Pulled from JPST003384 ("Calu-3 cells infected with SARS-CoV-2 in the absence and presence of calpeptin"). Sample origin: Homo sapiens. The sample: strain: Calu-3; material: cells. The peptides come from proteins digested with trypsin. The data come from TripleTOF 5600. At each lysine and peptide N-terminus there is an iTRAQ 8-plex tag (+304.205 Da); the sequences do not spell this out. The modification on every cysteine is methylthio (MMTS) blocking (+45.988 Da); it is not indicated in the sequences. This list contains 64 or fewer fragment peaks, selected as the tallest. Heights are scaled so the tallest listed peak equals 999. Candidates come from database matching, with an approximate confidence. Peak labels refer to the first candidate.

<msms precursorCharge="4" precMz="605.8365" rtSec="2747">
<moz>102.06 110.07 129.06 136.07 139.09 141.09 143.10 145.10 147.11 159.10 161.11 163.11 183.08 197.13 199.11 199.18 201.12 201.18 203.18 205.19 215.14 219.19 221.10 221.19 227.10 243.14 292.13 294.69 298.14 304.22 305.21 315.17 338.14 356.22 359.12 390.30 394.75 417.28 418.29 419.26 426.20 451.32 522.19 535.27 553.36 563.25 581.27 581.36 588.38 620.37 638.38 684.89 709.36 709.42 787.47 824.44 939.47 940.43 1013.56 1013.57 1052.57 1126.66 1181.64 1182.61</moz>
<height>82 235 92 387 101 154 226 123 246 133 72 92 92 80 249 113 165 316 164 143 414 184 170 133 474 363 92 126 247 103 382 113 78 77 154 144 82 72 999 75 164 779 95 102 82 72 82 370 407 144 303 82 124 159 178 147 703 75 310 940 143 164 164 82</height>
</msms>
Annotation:
b1: 418.29
y6: 1013.57
y1: 451.32
b6: 939.47
IE-CO internal: 215.14
y2: 588.38
Imm-Y: 136.07
cleaved tag: 305.21
b2: 581.36
IE internal: 243.14
b3: 638.38
Imm-H: 110.07
y4: 787.47
PEAQ internal: 426.20
y7: 1126.66
b4: 709.42
b5: 824.44
a1: 390.30
y8^2: 620.37
b7: 1052.57
y2^2: 294.69
GA internal: 129.06
y9^2: 684.89
a2: 553.36
PEAQH internal: 563.25
Assignment: IYGADDIELLPEAQHK (high)
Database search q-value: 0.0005 | Source protein: C-1-tetrahydrofolate synthase, cytoplasmic (MTHFD1, P11586) | Observed mass: 2419.317 Da | Stretches of unproven order: P11-E12, A13-Q14